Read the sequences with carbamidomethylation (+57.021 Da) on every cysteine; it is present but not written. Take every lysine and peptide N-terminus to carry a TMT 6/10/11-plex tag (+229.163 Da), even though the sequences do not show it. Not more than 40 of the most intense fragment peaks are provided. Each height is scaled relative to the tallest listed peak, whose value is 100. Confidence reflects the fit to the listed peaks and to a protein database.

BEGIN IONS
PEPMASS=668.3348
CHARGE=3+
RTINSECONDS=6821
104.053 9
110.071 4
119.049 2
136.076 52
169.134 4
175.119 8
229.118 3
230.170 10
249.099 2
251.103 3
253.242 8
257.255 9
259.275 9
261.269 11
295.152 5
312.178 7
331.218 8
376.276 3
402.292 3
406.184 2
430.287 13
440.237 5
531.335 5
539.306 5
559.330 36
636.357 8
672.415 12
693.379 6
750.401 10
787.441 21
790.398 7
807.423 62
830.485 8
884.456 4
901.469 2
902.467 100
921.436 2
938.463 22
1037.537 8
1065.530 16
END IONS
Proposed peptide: TVELDDYMGGGPVQHR
How sure: 0.99
PTMs: only the fixed ones; Molecular formula: C83[13C]4H136N23[15N]O28S; Monoisotopic mass: 2001.9781 Da; Error: +2.2 ppm; Matched intensity: 88%; Taxon: Mytilus galloprovincialis
Ions assigned: 104.053 = M immonium | 110.071 = H immonium | 136.076 = Y immonium | 175.119 = y(1) | 229.118 = int. VE | 230.170 = intact tag | 295.152 = y(2)-NH3 | 312.178 = y(2) | 331.218 = b(1) | 402.292 = a(2) | 430.287 = b(2) | 440.237 = y(3) | 531.335 = a(3) | 539.306 = y(4) | 559.330 = b(3) | 636.357 = y(5) | 672.415 = b(4) | 693.379 = y(6) | 750.401 = y(7) | 787.441 = b(5) | 790.398 = y(8)-NH3 | 807.423 = y(8) | 884.456 = b(6)-H2O | 902.467 = b(6) | 921.436 = y(9)-NH3 | 938.463 = y(9) | 1037.537 = a(7) | 1065.530 = b(7)

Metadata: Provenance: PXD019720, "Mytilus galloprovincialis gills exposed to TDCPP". In terms of species, the sample is from Mytilus galloprovincialis. Sample conditions: run type: fraction series; material: gills; mixed conditions: control, solvent control (acetone) and TDCPP 10 µg/L at 7 and 28 days; extract: high pH reversed-phase peptide fraction; fraction: fraction 3. enzyme=trypsin. Instrument for these spectra: LTQ Orbitrap Elite.